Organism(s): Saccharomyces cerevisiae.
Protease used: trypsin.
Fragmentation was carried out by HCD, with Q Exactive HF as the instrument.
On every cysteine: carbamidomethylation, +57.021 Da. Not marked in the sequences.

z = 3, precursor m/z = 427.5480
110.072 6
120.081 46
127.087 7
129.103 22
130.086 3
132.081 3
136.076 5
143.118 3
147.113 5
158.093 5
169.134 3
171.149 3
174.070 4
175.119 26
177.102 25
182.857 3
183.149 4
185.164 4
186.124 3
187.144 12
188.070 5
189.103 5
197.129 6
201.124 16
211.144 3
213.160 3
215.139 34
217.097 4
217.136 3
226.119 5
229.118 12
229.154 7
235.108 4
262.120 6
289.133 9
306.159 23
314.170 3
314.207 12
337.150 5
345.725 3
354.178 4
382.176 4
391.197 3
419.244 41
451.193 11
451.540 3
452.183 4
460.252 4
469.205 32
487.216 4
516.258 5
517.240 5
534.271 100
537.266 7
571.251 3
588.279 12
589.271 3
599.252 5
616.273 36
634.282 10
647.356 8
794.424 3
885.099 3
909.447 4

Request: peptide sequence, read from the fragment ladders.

The precursor ion at m/z 427.5480 carries charge 3+, so its neutral mass is 1279.622 Da.

y ions, from the C-terminus, starting at water plus a proton (19.018):
y1 175.119: +156.101 = R
y2 306.159: +131.040 = M
y3 419.244: +113.085 = L/I
y4 534.271: +115.027 = D
y5 647.356: +113.085 = L/I
y6 794.424: +147.068 = F
y7 909.447: +115.023 = D
Remaining mass between the last y ion and MH+: 371.18 = an unassigned stretch

b series, read from the N-terminus, beginning at a proton (1.007):
b ion 487.216: +486.209 = an unassigned stretch
b ion 634.282: +147.066 = F

Sequence with mass gaps: <gap 371.18>DFLDLMR. L is written for L/I.

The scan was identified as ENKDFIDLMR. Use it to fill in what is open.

371.18 = ENK (calculated 371.180)
The peptide's calculated mass is 1279.623 Da.

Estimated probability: 99%
Marked peaks:
120.081 immonium F
158.093 y1-NH3
175.119 y1
201.124 int ID-CO
229.118 int ID
235.108 b4-H2O++
289.133 y2-NH3
306.159 y2
354.178 b3-H2O
391.197 int KDF
419.244 y3
469.205 b4-H2O
487.216 b4
516.258 y4-H2O
517.240 y4-NH3
534.271 y4
616.273 b5-H2O
634.282 b5
647.356 y5
794.424 y6
909.447 y7